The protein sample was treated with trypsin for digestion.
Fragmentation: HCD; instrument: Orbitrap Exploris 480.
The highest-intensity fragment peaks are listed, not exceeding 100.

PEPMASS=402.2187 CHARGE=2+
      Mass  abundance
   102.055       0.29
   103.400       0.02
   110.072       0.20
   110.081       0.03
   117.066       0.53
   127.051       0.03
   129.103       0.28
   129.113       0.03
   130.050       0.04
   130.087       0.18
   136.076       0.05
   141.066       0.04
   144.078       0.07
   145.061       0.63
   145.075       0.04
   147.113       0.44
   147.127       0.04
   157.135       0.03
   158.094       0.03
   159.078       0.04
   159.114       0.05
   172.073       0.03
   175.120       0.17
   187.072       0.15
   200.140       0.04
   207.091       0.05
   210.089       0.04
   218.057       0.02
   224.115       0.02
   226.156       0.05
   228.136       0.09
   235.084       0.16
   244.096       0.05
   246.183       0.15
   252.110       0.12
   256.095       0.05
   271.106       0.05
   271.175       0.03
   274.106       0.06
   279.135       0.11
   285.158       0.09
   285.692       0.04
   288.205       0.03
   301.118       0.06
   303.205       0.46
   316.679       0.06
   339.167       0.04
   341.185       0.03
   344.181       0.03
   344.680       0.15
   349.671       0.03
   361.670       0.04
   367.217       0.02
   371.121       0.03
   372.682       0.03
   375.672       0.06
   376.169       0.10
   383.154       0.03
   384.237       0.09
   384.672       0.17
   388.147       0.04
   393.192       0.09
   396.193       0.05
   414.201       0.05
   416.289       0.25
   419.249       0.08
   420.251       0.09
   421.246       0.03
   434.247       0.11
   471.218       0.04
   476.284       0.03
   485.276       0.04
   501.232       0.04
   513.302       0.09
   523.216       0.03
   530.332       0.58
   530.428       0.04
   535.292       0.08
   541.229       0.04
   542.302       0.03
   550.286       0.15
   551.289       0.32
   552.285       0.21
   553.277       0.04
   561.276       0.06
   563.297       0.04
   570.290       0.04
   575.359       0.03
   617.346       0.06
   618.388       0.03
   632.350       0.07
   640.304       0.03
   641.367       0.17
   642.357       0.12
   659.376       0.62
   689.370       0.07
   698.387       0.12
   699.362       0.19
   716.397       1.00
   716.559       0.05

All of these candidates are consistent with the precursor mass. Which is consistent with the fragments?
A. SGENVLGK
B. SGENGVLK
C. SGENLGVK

C, namely SGENLGVK. The matched b and y ions number 8 for A, 8 for B and 11 for C.

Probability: 99%
Peak labels: 102.055 = E immonium, 117.066 = a2, 127.051 = b2-H2O, 129.103 = y1-H2O, 130.087 = y1-NH3, 145.061 = b2, 147.113 = y1, 159.078 = GE-CO internal, 187.072 = GE internal, 200.140 = NL-CO internal, 228.136 = NL internal, 244.096 = EN internal, 246.183 = y2, 256.095 = b3-H2O, 274.106 = b3, 285.158 = NLG internal, 301.118 = GEN internal, 303.205 = y3, 371.121 = b4-NH3, 388.147 = b4, 414.201 = GENL internal, 416.289 = y4, 501.232 = b5, 513.302 = y5-NH3, 530.332 = y5, 541.229 = b6-NH3, 641.367 = y6-H2O, 659.376 = y6, 698.387 = y7-H2O, 716.397 = y7